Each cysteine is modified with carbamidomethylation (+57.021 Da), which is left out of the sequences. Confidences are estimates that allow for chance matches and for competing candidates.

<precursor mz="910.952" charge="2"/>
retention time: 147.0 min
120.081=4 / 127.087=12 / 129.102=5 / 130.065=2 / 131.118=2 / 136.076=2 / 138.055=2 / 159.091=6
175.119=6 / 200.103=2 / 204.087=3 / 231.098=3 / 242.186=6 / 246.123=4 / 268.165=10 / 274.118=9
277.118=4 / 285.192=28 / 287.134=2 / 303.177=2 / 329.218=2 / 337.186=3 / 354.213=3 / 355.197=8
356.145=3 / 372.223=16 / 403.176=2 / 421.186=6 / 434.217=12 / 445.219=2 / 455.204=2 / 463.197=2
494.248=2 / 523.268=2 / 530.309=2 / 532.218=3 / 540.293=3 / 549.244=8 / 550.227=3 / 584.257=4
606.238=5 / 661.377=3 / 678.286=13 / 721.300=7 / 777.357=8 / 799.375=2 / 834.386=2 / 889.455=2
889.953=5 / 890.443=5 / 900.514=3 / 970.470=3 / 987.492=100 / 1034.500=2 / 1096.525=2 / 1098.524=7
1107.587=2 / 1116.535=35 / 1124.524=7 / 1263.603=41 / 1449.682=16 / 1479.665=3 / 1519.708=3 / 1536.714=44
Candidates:
1. LK[+43.0058]SWFEPLVEDMQR 85%
Formula: C82H125N21O24S
Matched intensity: 79%
Protein match: Apolipoprotein E (APOE, P02649)
Location: 279-292
Measured neutral mass: 1819.889 Da
Residues the ladder does not order: L1-K2
Assignments: imm. F 120.081, imm. W 159.091, y1 175.119, int. SW-CO 246.123, b2-NH3 268.165, int. SW 274.118, int. FE 277.118, b2 285.192, y2 303.177, b3-H2O 354.213, b3-NH3 355.197, b3 372.223, int. SWF-H2O 403.176, int. SWF 421.186, y3 434.217, int. K[+43.0058]SW 445.219, int. WFE 463.197, y8²⁺ 494.248, y4-NH3 532.218, b4-H2O 540.293, y4 549.244, int. SWFE 550.227, y5 678.286, y6 777.357, y7 890.443, y8-NH3 970.470, y8 987.492, y9-H2O 1098.524, y9 1116.535, y10 1263.603, y11 1449.682, y12 1536.714

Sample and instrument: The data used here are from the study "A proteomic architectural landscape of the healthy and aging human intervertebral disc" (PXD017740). In terms of species, the sample is from Homo sapiens. Spatial proteomics of human lumbar intervertebral discs from a young and an aged cadaver, sampling 11 locations (outer and inner annulus fibrosus, nucleus pulposus and transition zone) across three disc levels to build a reference proteome and describe age-related changes. Sample details: material: intervertebral disc; extract: 4M guanidine hydrochloride extract, tryptic peptides; fraction: high pH reversed-phase fraction 2. Cleavage enzyme: trypsin. Fragmentation: HCD; instrument: Orbitrap Fusion Lumos.